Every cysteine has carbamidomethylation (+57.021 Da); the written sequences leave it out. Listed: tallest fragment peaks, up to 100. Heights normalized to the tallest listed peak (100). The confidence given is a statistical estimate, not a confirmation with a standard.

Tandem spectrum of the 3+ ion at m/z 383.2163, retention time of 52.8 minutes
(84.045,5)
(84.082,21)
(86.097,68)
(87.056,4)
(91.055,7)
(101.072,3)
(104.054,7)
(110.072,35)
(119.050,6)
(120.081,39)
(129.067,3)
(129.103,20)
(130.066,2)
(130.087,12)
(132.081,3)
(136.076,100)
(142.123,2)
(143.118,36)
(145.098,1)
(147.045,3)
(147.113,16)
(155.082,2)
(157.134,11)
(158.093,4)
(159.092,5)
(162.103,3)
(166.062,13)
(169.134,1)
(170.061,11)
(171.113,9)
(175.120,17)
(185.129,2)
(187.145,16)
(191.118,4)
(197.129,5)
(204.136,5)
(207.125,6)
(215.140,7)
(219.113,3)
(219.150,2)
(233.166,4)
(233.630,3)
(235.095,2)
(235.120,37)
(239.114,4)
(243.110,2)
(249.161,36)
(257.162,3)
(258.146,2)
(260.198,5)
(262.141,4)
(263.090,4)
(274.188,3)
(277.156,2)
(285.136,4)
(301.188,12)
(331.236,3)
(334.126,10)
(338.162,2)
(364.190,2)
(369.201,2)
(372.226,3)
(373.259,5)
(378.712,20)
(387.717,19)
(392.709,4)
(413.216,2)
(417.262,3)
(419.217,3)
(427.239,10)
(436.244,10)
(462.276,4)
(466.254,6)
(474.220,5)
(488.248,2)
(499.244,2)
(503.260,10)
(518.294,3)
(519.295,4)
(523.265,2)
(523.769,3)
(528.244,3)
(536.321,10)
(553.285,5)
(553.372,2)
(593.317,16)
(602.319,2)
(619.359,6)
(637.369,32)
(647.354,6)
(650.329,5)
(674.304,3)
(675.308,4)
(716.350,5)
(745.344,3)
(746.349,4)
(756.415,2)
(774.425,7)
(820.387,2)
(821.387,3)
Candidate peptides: {"YLPHTYVVR": "99%"}
Modified residues: none
Formula: C55H82N14O13
Precursor error: +7.4 ppm
Matched intensity: 49%
Bonds covered: 7 of 8
Taxon: Mus musculus
Stretches of unproven order: Y1-L2
Annotated peaks: immonium Y 136.076; immonium L/I 86.097; internal PH 235.120; a2 249.161; immonium H 110.072; y5 637.369; y6-H2O^2 378.712; y6^2 387.717; y1 175.120; y7-H2O^2 427.239; y4 536.321; y7^2 436.244; y6 774.425; y5-H2O 619.359; internal PH-CO 207.125; y3 373.259; y4-NH3 519.295; internal HT 239.114; y1-NH3 158.093; y2-NH3 257.162; y2 274.188; b2 277.156; internal TYV 364.190; y6-H2O 756.415

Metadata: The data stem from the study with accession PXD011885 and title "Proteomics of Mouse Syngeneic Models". Sample origin: Mus musculus. The sample: strain: EL4; tumor type: T cell lymphoma; extract: membrane-enriched fraction. Proteins were cut into peptides with trypsin. MS instrument: Q Exactive | fragmentation: HCD.